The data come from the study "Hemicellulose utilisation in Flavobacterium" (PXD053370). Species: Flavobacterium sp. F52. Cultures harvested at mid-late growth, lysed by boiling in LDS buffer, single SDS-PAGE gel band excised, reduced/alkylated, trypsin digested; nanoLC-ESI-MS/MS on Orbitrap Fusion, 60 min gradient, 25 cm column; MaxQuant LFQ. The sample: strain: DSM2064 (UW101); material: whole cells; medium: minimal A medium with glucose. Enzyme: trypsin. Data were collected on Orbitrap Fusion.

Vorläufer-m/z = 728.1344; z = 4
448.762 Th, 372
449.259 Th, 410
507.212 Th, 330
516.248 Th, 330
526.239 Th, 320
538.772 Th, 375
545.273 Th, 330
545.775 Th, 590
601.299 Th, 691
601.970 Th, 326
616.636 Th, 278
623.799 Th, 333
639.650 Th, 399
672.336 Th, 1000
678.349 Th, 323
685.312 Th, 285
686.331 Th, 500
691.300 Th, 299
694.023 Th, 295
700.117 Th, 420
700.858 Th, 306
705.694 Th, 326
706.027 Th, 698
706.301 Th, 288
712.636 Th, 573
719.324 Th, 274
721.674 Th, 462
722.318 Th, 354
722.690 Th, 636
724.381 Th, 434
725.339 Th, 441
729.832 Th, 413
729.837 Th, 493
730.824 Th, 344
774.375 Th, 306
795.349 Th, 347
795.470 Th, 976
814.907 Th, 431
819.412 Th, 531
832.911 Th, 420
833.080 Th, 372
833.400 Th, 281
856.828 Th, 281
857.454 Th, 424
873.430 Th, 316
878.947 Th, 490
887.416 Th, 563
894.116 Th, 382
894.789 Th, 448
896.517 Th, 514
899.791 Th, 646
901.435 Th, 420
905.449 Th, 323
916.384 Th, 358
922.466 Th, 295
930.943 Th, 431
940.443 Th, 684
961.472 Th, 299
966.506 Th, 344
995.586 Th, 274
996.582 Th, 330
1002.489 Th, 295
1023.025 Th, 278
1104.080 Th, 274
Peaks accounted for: 795.47 is y(7) | 896.52 is y(8) +T | 448.76 is y(8)++ | 995.59 is y(9) +V | 899.79 is y(23)+++ | 901.44 is b(15)++ | 705.69 is b(18)+++ +IVT | 706.03 is b(18)+++ 13C | 996.58 is y(9) 13C
Top hit: LVESM(ox)KDVVSHEFFHIVTPLTIHSK, 90%
PTMs: oxidation on M5 | Theoretical neutral mass: 2908.5157 Da | Precursor mass error: -2.5 ppm | Matched intensity: 17% | Cleavages seen: 5 of 24 | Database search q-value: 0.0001 | Neutral mass: 2908.508 Da | Residues the ladder does not order: L1-V2, E3-H15, P19-K25